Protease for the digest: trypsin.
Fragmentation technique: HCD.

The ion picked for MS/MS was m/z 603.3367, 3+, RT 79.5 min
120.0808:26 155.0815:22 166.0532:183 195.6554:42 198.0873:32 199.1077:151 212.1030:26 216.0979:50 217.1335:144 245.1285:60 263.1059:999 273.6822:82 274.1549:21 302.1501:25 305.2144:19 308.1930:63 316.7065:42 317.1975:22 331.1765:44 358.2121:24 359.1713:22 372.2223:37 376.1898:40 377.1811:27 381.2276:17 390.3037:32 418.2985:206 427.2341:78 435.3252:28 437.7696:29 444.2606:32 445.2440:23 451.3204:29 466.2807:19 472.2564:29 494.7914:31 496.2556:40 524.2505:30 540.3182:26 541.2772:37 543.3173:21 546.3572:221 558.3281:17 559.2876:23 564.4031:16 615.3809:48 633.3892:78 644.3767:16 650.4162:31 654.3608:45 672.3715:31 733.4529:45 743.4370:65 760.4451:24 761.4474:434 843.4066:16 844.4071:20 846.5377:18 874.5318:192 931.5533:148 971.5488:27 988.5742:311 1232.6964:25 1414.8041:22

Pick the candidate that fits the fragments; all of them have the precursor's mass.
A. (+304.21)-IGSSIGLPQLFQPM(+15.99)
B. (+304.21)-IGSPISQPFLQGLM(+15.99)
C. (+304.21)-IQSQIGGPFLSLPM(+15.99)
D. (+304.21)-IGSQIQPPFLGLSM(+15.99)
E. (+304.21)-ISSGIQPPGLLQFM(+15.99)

C = (+304.21)-IQSQIGGPFLSLPM(+15.99).

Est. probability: 0.98
Fragment ions:
- imm F, 120.0808
- internal GP, 155.0815
- y1, 166.0532
- internal QS-H2O, 198.0873
- y2-CH4SO, 199.1077
- internal GGP, 212.1030
- internal QS, 216.0979
- internal PF-CO, 217.1335
- internal PF, 245.1285
- y2, 263.1059
- internal GPF, 302.1501
- intact tag, 305.2144
- internal PFL, 358.2121
- internal GGPF, 359.1713
- y3, 376.1898
- a1, 390.3037
- b1, 418.2985
- internal PFLS, 445.2440
- b2, 546.3572
- internal PFLSL, 558.3281
- b3-H2O, 615.3809
- b3, 633.3892
- a4, 733.4529
- b4-H2O, 743.4370
- b4, 761.4474
- a5, 846.5377
- b5, 874.5318
- b6, 931.5533
- b7-NH3, 971.5488
- b7, 988.5742
- b9, 1232.6964
- b11-H2O, 1414.8041